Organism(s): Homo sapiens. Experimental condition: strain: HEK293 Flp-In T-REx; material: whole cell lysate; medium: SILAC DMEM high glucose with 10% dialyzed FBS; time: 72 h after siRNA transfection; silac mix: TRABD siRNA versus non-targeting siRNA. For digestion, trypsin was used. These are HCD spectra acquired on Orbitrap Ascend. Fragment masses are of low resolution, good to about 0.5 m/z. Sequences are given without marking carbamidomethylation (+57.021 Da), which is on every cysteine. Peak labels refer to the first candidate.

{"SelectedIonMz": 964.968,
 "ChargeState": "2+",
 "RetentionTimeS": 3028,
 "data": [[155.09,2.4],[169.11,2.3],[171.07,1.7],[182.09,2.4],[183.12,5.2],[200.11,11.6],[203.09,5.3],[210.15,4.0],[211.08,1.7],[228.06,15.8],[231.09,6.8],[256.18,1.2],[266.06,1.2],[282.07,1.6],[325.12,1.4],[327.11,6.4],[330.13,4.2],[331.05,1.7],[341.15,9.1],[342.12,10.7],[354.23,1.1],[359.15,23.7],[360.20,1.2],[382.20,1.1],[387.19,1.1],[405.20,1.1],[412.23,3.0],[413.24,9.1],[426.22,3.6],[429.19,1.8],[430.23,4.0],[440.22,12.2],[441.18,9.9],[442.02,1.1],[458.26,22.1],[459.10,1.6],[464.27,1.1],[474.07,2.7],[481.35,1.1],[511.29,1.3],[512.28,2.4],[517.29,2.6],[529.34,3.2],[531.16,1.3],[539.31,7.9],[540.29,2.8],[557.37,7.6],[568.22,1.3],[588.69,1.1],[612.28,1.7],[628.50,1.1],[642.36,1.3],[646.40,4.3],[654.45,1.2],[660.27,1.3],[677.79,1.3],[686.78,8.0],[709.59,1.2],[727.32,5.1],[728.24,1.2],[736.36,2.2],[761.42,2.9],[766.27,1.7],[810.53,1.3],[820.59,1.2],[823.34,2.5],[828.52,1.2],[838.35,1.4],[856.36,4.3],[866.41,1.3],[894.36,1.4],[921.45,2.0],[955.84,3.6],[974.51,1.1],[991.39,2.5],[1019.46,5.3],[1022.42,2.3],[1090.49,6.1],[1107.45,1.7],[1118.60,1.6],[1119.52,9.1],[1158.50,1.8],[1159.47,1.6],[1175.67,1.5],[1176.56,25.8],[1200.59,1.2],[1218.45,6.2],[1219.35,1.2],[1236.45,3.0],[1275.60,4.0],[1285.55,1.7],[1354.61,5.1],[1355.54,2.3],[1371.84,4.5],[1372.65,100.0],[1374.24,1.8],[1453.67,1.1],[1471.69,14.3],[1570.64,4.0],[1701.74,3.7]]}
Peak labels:
| m/z | ion |
|---|---|
| 155.09 | y1 |
| 517.29 | y4 |
| 646.40 | y5 |
| 761.42 | y6 |
| 921.45 | y7 |
| 1022.42 | y8 |
| 1119.52 | y9 |
| 1176.56 | y10 |
| 1275.60 | y11 |
| 1372.65 | y12 |
| 686.78 | y12^2 |
| 1471.69 | y13 |
| 1570.64 | y14 |
| 1701.74 | y15 |
| 228.06 | b2 |
| 359.15 | b3 |
| 458.26 | b4 |
| 557.37 | b5 |
| 1354.61 | y12-H2O |
| 727.32 | y13-H2O^2 |
| 210.15 | b2-H2O |
| 341.15 | b3-H2O |
| 342.12 | b3-NH3 |
| 440.22 | b4-H2O |
| 539.31 | b5-H2O |
| 200.11 | a2 |
| 430.23 | a4 |
| 529.34 | a5 |
| 360.20 | b3 iso1 |
| 459.10 | b4 iso1 |
Peptide call: QVMVVPVGPTCDEYAQK(+8.01)
Chance of being right: 0.99
Monoisotopic mass: 1927.9263 Da; Explained intensity: 66%; Source protein: Threonine--tRNA ligase 1, cytoplasmic (TARS1, P26639); Observed mass: 1927.921 Da; Order not shown by the fragments: Q1-V2, Y14-Q16